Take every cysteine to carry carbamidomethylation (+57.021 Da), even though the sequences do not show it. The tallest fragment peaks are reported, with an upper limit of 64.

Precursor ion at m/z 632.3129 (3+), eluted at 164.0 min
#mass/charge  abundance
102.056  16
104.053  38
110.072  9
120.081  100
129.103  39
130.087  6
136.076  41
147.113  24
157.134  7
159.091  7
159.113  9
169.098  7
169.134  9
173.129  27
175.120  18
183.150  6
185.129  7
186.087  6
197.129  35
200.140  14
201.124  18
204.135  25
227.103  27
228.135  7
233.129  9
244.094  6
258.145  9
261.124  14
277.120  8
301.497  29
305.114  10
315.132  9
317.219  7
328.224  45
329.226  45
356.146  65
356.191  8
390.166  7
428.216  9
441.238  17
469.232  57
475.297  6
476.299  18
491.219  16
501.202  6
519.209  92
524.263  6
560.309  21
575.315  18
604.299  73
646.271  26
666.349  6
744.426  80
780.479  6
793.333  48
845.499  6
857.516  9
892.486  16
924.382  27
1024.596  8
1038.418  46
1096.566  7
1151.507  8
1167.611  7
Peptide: KEGDSEFMNIIANEIGK, 0.99
Elemental formula: C81H131N21O29S; Error: +1.4 ppm; Bond coverage: 10 of 16; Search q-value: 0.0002; From protein: Alanyl-tRNA synthetase domain containing 1 (AARSD1, F1NC49); Location: 316-332
Fragment assignments:
120.08 → F immonium
744.43 → y(7)+
793.33 → b(7)+
1038.42 → b(9)+
129.10 → y(1)-H2O+
104.05 → M immonium
924.38 → b(8)+
646.27 → b(6)+
204.14 → y(2)+
147.11 → y(1)+
560.31 → y(5)+
102.06 → E immonium
428.22 → internal-IANE
159.11 → y(3)++
315.13 → internal-ANE
857.52 → y(8)+
258.15 → b(2)+
1151.51 → b(10)+
317.22 → y(3)+
130.09 → y(1)-NH3+

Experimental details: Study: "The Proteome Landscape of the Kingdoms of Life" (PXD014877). Recorded for this sample: organism: Gallus gallus; fraction: high-pH fraction 7. Protease used: trypsin. Spectra were recorded on Q Exactive using HCD fragmentation.